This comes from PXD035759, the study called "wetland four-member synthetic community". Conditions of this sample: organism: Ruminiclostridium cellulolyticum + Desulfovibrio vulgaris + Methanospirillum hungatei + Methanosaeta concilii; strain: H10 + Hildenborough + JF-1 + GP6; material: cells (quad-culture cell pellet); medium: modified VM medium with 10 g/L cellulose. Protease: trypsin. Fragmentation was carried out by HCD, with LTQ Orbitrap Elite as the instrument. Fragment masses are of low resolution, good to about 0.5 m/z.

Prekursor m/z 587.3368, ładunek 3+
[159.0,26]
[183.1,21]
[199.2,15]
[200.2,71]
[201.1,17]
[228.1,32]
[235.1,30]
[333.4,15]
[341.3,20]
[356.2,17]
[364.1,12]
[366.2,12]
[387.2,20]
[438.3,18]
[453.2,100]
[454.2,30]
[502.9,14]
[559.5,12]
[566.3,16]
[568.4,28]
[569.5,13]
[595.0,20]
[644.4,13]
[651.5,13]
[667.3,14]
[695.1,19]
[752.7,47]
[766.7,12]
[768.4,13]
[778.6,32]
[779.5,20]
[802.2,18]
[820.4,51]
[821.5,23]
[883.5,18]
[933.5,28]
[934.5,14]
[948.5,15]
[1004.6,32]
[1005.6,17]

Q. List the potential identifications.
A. NLIKVPLVDTTIPHEA (99%)

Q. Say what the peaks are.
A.
- 200.2: a2
- 228.1: b2
- 235.1: b4++
- 333.4: b6++
- 341.3: b3
- 356.2: y3
- 453.2: y4
- 454.2: y4 iso1
- 566.3: y5
- 568.4: b5
- 569.5: b5 iso1
- 667.3: y6
- 768.4: y7
- 778.6: b7
- 779.5: b7 iso1
- 883.5: y8

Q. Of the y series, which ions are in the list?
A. y3, y4, y5, y6, y7 and y8.

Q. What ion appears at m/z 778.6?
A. m/z 778.6 represents b7, namely the first 7 residues (NLIKVPL), charge 1+.

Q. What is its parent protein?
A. Small ribosomal subunit protein uS5 (rpsE, B8I7Z6, Ruminiclostridium cellulolyticum), residues 71 to 86.

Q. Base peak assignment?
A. At m/z 453.2: y4, corresponding to the last 4 residues (PHEA), charge 1+.